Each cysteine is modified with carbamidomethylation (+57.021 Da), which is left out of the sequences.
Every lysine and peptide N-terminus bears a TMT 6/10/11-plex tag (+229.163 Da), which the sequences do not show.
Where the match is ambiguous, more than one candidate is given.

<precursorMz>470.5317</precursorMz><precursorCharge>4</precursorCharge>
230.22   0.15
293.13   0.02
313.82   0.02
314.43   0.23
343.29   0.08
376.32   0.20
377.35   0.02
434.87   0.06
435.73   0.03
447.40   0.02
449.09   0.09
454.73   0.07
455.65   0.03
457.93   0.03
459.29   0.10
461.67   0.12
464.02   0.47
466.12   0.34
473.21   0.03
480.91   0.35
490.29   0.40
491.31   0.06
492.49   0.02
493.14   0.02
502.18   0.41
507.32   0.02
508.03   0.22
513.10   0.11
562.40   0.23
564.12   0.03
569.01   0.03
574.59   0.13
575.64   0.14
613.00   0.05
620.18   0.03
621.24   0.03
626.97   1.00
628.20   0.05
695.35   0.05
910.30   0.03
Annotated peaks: 376.32: y1 +K, 490.29: y2 +N, 314.43: y3^2 +H, 513.10: y8^3, 343.29: b1 +I, 562.40: b5^2, 626.97: b6^2 +E, 695.35: b7^2 +H, 464.02: b7^3, 502.18: b8^3 +N, 473.21: y2-NH3, 480.91: b4^2 or y7^3, 466.12: precursor-H2O^4, 377.35: y1 iso1, 491.31: y2 iso1
Putative peptide: IPYKYEHNK
Posterior probability: 99%
Mods: only the fixed ones
Monoisotopic mass: 1878.0972 Da
Mass error: +0.3 ppm
Share of listed intensity explained: 72%
Bonds covered: 5 of 8
From protein: Guanine nucleotide-binding protein G(q) subunit alpha (Gnaq, P21279)
Position in protein: 99-107
Taxon: Mus musculus
Order taken from the database: P2-Y5

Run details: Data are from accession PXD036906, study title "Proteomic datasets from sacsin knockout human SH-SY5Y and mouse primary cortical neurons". The sample derives from Mus musculus. The proteins were cleaved with trypsin. MS/MS fragmentation: CID. MS2 resolution: low (0.5 m/z tolerance).